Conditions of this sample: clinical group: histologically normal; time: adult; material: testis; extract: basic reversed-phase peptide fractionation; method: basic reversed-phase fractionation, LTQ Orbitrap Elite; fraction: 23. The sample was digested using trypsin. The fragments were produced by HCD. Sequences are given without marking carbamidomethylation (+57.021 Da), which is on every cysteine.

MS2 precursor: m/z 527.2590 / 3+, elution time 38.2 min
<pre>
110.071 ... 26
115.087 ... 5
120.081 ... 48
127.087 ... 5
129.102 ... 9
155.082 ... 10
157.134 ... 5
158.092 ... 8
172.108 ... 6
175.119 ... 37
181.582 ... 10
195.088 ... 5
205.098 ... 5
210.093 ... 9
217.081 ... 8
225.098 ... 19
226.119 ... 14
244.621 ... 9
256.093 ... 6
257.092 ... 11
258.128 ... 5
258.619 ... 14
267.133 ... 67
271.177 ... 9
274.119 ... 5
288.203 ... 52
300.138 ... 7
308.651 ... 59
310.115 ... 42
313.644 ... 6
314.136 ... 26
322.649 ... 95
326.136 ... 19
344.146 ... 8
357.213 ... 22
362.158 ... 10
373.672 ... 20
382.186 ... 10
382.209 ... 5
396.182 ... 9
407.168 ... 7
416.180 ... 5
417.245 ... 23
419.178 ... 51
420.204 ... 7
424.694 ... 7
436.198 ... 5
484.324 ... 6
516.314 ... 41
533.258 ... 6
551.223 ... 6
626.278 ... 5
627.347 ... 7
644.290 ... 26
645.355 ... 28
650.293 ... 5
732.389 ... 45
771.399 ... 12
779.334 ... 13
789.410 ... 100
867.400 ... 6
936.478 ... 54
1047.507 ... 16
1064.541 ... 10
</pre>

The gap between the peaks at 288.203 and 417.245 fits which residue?
Subtraction gives 129.042, which matches the residue mass of glutamate (E) (129.043).

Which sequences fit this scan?
HSHGPQFGSEVELR
ID confidence: 99%

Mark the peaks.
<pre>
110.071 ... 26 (immonium H)
115.087 ... 5 (n/a)
120.081 ... 48 (immonium F)
127.087 ... 5 (int. GP-CO)
129.102 ... 9 (n/a)
155.082 ... 10 (int. GP)
157.134 ... 5 (n/a)
158.092 ... 8 (y1-NH3)
172.108 ... 6 (n/a)
175.119 ... 37 (y1)
181.582 ... 10 (b3 2+)
195.088 ... 5 (int. HG)
205.098 ... 5 (int. FG)
210.093 ... 9 (b4 2+)
217.081 ... 8 (int. SE)
225.098 ... 19 (b2)
226.119 ... 14 (int. PQ)
244.621 ... 9 (n/a)
256.093 ... 6 (n/a)
257.092 ... 11 (n/a)
258.128 ... 5 (n/a)
258.619 ... 14 (b5 2+)
267.133 ... 67 (n/a)
271.177 ... 9 (y2-NH3)
274.119 ... 5 (n/a)
288.203 ... 52 (y2)
300.138 ... 7 (n/a)
308.651 ... 59 (n/a)
310.115 ... 42 (n/a)
313.644 ... 6 (b6-H2O 2+)
314.136 ... 26 (b6-NH3 2+)
322.649 ... 95 (b6 2+)
326.136 ... 19 (n/a)
344.146 ... 8 (b3-H2O)
357.213 ... 22 (n/a)
362.158 ... 10 (b3)
373.672 ... 20 (n/a)
382.186 ... 10 (n/a)
382.209 ... 5 (n/a)
396.182 ... 9 (b7 2+)
407.168 ... 7 (n/a)
416.180 ... 5 (b8-NH3 2+)
417.245 ... 23 (y3)
419.178 ... 51 (b4)
420.204 ... 7 (n/a)
424.694 ... 7 (b8 2+)
436.198 ... 5 (n/a)
484.324 ... 6 (n/a)
516.314 ... 41 (y4)
533.258 ... 6 (n/a)
551.223 ... 6 (n/a)
626.278 ... 5 (b6-H2O)
627.347 ... 7 (y5-H2O)
644.290 ... 26 (b6)
645.355 ... 28 (y5)
650.293 ... 5 (n/a)
732.389 ... 45 (y6)
771.399 ... 12 (y7-H2O)
779.334 ... 13 (n/a)
789.410 ... 100 (y7)
867.400 ... 6 (n/a)
936.478 ... 54 (y8)
1047.507 ... 16 (y9-NH3)
1064.541 ... 10 (y9)
</pre>

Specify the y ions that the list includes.
y1, y2, y3, y4, y5, y6, y7, y8 and y9.